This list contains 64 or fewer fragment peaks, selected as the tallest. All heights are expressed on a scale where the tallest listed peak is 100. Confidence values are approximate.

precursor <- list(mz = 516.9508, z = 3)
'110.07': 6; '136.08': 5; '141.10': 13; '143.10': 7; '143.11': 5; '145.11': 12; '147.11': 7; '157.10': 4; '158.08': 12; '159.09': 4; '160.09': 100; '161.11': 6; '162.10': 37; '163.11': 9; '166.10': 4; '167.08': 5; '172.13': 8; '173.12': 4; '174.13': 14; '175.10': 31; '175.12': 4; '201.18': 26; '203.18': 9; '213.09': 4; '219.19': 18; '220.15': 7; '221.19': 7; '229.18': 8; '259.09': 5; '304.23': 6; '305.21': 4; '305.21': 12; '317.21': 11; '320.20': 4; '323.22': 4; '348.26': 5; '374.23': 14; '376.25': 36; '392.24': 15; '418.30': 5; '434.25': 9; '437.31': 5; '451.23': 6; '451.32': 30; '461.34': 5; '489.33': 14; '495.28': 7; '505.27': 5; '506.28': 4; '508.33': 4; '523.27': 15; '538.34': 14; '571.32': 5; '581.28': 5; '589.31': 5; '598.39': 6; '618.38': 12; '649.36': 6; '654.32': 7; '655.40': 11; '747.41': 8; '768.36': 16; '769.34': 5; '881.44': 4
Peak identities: 451.32 -> y1 | 598.39 -> y2 | 655.40 -> y3 | 376.25 -> b1 | 489.33 -> b2 | 618.38 -> b3 | 747.41 -> b4 | 461.34 -> a2 | 305.21 -> tag ion
Peptide call: (+304.21)-AIEEM(+15.99)GFK(+304.21), probability 99%
Mods: an iTRAQ 8-plex tag on the N-terminus, oxidation on M5 and an iTRAQ 8-plex tag on K8; Formula: C55[13C]14H113N15[15N]2O20S; Calculated monoisotopic mass: 1547.8479 Da; Mass error: -11.2 ppm; Intensity explained: 19%; Backbone bonds with an ion: 7 of 7; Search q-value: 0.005; From protein: ATP-dependent RNA helicase DDX18 (Ddx18, Q8K363); Residues whose order the peaks leave open: none

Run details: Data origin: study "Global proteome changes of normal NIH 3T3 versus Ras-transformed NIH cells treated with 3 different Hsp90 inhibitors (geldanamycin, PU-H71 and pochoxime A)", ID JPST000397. The sample was prepared from Mus musculus. Experimental condition: material: cultured fibroblast cells; time: 24 h treatment; medium: DMEM with 10% fetal bovine serum; mixed in run: normal NIH-3T3 and Ras-transformed NIH-3T3 cells treated with vehicle (DMSO), geldanamycin, PU-H71 or pochoxime A. Digestion protease: trypsin. Spectra were acquired on TripleTOF 5600.